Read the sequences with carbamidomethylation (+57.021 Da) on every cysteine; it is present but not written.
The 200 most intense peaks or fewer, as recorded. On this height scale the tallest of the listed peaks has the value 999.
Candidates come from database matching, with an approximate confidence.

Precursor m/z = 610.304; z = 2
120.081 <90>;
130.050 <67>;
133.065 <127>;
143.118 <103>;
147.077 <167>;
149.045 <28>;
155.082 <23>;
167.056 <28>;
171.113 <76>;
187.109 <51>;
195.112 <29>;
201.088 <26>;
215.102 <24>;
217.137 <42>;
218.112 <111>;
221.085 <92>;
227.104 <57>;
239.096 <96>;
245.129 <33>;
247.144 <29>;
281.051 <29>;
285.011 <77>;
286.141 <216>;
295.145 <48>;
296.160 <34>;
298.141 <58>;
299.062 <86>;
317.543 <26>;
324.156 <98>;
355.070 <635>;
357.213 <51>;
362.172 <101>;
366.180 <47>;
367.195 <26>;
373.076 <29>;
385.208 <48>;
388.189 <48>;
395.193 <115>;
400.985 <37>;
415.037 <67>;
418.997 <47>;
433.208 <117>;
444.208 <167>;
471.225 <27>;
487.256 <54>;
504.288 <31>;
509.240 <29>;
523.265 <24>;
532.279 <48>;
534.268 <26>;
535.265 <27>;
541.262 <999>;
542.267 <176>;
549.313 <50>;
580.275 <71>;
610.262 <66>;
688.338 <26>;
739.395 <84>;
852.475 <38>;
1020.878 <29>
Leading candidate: AVDVFFPPEAQ
Confidence: 99%
Share of listed intensity explained: 58% | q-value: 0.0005 | Observed mass: 1218.593 Da | Order not fixed by the main ion series: A1-V2, P8-E9
Peak labels: y5 at 541.262, b3 at 286.141, y5 isotope at 542.267, y1 at 147.077, y4 at 444.208, internal PPEA at 395.193, y2 at 218.112, a2 at 143.118, internal DVF at 362.172, internal PPE at 324.156, F immonium at 120.081, b2 at 171.113, y1-NH3 at 130.050, internal PEA at 298.141, internal PE at 227.104, internal VD-CO at 187.109, a4 at 357.213, b4 at 385.208, b5 at 532.279, internal FF at 295.145, internal FP at 245.129, internal DVFF at 509.240, internal VF at 247.144, internal PP at 195.112, internal FPPE at 471.225, y2-NH3 at 201.088, y6 at 688.338, b4-H2O at 367.195, internal VD at 215.102

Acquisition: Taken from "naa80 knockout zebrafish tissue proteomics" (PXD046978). Sampled organism(s): Danio rerio. Sample conditions: material: gut; genotype: wild type. Protease used: trypsin. The measurements used Orbitrap Exploris 480 as the mass spectrometer and HCD for fragmentation.